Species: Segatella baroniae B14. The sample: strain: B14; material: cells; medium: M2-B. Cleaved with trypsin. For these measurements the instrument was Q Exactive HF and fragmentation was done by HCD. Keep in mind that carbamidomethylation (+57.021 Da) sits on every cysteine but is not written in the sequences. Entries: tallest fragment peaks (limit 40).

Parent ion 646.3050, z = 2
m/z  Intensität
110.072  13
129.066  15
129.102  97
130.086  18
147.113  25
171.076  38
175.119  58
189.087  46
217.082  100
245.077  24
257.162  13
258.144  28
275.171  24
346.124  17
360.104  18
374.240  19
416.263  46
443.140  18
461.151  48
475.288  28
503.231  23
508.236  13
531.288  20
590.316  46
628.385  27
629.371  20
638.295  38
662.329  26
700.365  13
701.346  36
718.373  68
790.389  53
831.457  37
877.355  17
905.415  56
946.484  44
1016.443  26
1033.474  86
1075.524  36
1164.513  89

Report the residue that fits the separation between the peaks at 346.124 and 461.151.
Gap of 115.027 observed, consistent with residue mass 115.027 for aspartate (D).

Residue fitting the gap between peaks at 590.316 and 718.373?
The gap amounts to 128.057; the matching residue is glutamine (Q) at residue mass 128.059.

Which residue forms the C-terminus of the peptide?
That is lysine (K).

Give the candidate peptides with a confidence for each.
TDEDIQDTVQK
Estimated confidence: near certain

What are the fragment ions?
217.082 is b2, 129.102 is y1-H2O, 718.373 is y6, 461.151 is b4, 189.087 is a2, 590.316 is y5, 946.484 is y8, 831.457 is y7, 701.346 is y6-NH3, 1075.524 is y9, 475.288 is y4, 258.144 is y2-NH3, 147.113 is y1, 275.171 is y2, 245.077 is int DE, 374.240 is y3, 360.104 is int DED, 443.140 is b4-H2O, 130.086 is y1-NH3, 346.124 is b3, 700.365 is y6-H2O, 257.162 is y2-H2O

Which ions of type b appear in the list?
b2, b3 and b4.

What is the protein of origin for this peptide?
Uncharacterized protein (PBR_0747, D8DT66), residues 476 to 486.